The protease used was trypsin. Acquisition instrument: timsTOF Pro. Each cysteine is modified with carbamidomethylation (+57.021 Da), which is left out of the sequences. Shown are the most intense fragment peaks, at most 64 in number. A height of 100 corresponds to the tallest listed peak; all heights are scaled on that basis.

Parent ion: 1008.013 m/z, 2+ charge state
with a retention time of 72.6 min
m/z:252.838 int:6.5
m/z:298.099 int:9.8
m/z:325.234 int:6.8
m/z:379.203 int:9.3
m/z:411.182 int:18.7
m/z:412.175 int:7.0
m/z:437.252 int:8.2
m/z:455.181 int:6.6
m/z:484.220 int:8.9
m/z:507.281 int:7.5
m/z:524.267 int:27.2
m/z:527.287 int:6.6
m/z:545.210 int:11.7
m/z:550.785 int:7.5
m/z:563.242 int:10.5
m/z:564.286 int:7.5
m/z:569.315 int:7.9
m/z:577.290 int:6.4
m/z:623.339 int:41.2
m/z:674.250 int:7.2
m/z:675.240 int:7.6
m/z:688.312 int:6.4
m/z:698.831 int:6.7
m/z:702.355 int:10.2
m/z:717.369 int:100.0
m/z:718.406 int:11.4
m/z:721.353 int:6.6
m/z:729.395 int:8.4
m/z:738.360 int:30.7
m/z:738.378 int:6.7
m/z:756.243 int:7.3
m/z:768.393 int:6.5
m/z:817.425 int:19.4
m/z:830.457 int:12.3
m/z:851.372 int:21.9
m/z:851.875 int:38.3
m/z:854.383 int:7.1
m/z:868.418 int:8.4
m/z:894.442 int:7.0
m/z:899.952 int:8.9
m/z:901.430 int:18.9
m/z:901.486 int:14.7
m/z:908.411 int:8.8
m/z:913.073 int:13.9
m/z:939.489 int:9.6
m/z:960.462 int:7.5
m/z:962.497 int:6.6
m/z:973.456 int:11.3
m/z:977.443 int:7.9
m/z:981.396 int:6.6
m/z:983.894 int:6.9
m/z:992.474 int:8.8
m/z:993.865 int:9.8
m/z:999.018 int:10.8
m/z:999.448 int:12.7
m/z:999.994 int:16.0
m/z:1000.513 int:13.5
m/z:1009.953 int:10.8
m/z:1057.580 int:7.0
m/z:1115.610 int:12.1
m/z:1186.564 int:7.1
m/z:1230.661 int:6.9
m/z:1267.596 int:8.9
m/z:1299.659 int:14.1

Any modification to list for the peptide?
No, there is none to report.

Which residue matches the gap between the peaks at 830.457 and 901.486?
A gap of 71.029 fits alanine (A), residue mass 71.037.

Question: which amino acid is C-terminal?
Arginine (R)

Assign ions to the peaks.
717.369 = y6, 830.457 = y7, 901.486 = y8, 1057.580 = y10, 939.489 = y17++, 298.099 = b2, 411.182 = b3, 524.267 = b4, 623.339 = b5, 738.360 = b6, 901.430 = b7, 999.018 = precursor-H2O++

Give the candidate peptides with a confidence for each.
HCILVDYGGVAIPNSPFR (prob. 99%)

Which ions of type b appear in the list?
b2, b3, b4, b5, b6 and b7.

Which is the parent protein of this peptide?
Calponin-homology (CH) domain-containing protein (EDS130_LOCUS9179, A0A813YTV1, Adineta ricciae), residues 763 to 780 (not unique: other genes encoding it, 10).

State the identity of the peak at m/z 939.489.
It is y17++ at m/z 939.489: the last 17 residues (CILVDYGGVAIPNSPFR), charge 2+.

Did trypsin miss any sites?
No missed cleavages.